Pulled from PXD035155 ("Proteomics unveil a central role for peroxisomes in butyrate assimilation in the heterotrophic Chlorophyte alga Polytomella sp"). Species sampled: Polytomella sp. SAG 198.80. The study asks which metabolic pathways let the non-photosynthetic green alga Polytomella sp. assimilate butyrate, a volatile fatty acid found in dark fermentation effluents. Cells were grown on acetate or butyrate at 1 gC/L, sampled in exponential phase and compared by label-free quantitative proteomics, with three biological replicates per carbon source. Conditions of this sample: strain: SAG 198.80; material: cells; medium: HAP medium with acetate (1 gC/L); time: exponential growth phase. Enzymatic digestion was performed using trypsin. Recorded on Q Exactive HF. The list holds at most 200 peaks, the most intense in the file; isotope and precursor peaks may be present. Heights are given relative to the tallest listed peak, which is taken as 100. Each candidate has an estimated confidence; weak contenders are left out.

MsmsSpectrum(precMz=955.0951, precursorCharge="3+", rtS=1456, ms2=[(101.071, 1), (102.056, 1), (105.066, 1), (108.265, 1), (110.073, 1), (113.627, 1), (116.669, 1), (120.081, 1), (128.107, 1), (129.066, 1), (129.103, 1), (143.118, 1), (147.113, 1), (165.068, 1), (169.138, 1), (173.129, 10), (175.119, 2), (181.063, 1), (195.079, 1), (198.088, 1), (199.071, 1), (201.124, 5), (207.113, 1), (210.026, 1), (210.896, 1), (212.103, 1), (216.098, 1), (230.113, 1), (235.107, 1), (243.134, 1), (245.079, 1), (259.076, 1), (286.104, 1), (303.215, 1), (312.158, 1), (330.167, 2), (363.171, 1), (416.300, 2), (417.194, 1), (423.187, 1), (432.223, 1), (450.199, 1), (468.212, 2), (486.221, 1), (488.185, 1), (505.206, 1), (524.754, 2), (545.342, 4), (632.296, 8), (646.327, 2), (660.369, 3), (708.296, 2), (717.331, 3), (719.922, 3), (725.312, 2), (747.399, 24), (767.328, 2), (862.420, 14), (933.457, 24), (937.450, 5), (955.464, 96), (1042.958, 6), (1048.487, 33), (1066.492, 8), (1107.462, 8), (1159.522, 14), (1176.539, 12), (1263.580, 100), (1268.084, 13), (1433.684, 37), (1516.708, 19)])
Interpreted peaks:
  175.119 y1
  303.215 y2
  416.300 y3
  545.342 y4
  660.369 y5
  747.399 y6
  862.420 y7
  933.457 y8
  1048.487 y9
  524.754 y9++
  1176.539 y10
  1263.580 y11
  632.296 y11++
  1433.684 y13
  1042.958 y18++
  201.124 b2
  330.167 b3
  417.194 b4
  1159.522 y10-NH3
  312.158 b3-H2O
  486.221 b5-H2O
  173.129 a2
  198.088 SQ-H2O internal
  207.113 SF-CO internal
  212.103 QT-H2O internal
  216.098 SQ internal
  230.113 QT internal
  235.107 SF internal
  243.134 IE internal
  245.079 DE internal
  450.199 SSFQ internal
  505.206 QM(+15.99)QT internal
  101.071 Imm-Q
  102.056 Imm-E
  120.081 Imm-F
ID: SIESSFQM(+15.99)QTQM(+15.99)GISQDADSDEIKR
ID confidence: 0.99
Modified residues: oxidation on M8 and oxidation on M12
Precursor mass error: -0.5 ppm
From protein: Cleft lip and palate associated transmembrane protein (PPAR00522_LOCUS17944, A0A7S0YSI7)
Protein positions: 293-317